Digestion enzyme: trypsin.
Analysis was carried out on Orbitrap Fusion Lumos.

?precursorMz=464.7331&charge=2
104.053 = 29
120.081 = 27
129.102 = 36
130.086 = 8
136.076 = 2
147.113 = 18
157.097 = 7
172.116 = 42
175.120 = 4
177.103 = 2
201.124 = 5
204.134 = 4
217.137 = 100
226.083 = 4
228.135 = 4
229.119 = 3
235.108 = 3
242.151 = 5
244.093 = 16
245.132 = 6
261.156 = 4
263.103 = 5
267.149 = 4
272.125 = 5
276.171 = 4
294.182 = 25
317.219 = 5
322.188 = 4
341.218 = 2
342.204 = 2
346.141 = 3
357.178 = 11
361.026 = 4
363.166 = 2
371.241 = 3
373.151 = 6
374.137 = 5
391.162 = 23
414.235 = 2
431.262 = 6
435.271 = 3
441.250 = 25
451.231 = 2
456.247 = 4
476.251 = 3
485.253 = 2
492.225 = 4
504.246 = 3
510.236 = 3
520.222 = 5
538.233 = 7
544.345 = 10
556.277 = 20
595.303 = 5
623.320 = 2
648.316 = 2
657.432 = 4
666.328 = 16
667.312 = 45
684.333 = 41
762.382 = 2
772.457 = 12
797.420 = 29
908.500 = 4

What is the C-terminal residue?
K (lysine).

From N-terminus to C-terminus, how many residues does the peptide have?
Number of residues: 7.

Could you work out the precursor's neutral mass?
927.452 Da. Working: subtract the proton mass 1.00728 from the m/z, then multiply by 2.

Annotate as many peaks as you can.
217.137  a2
667.312  y5-NH3
684.333  y5
129.102  y1-H2O
104.053  imm. M
797.420  y6
120.081  imm. F
441.250  y3
294.182  y2
391.162  internal QDF
556.277  y4
147.113  y1
666.328  y5-H2O
244.093  internal QD
357.178  internal IQD
130.086  y1-NH3
538.233  internal QDFF
245.132  b2
263.103  internal DF
242.151  internal IQ
276.171  y2-H2O
235.108  internal DF-CO
504.246  internal IQDF

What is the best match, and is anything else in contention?
MIQDFFK [99%]
Probably co-isolated: GVDILNLGK (2+), giving b2 157.097, y2 204.134, b3 272.125, y3 317.219, y4 431.262, y5 544.345, y6 657.432, y7 772.457